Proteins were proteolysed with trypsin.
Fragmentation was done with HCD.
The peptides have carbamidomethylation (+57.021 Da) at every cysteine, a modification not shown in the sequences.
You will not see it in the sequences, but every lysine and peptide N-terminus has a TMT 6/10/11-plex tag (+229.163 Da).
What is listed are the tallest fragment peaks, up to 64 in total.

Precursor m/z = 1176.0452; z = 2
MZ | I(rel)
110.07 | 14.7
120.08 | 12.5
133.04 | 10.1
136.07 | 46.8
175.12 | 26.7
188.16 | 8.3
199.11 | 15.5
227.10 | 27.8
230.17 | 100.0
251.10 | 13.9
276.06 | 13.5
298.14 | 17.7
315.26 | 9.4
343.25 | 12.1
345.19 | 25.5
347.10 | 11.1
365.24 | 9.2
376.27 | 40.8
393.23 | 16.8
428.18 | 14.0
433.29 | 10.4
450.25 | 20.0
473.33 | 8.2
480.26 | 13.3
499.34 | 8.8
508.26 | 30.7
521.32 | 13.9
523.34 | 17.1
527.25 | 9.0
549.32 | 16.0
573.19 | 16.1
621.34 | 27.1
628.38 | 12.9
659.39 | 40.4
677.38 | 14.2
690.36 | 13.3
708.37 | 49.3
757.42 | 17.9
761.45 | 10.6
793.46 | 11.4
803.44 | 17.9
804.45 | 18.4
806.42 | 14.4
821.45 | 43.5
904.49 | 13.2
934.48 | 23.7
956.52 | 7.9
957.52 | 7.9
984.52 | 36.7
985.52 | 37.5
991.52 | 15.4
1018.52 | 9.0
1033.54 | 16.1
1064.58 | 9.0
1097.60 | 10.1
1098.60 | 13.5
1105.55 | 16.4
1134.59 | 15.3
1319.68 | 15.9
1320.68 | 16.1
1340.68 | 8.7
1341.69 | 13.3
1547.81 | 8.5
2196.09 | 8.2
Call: DYLSLYLQDSPEACDYGL, very likely
Mass error: -5.1 ppm
Matched intensity: 49%
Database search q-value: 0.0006
Neutral mass: 2350.076 Da
Peak labels:
133.04,immonium C(cam)
136.07,immonium Y
230.17,intact tag
298.14,internal-PEA
345.19,b(1)
347.10,internal-ACD
480.26,a(2)
508.26,b(2)
573.19,internal-PEACD
621.34,b(3)
690.36,b(4)-H2O
708.37,b(4)
793.46,a(5)
803.44,b(5)-H2O
804.45,b(5)-H2O+i
821.45,b(5)
956.52,a(6)
957.52,a(6)+i
984.52,b(6)
985.52,b(6)+i
1097.60,b(7)
1098.60,b(7)+i
1340.68,b(9)
1341.69,b(9)+i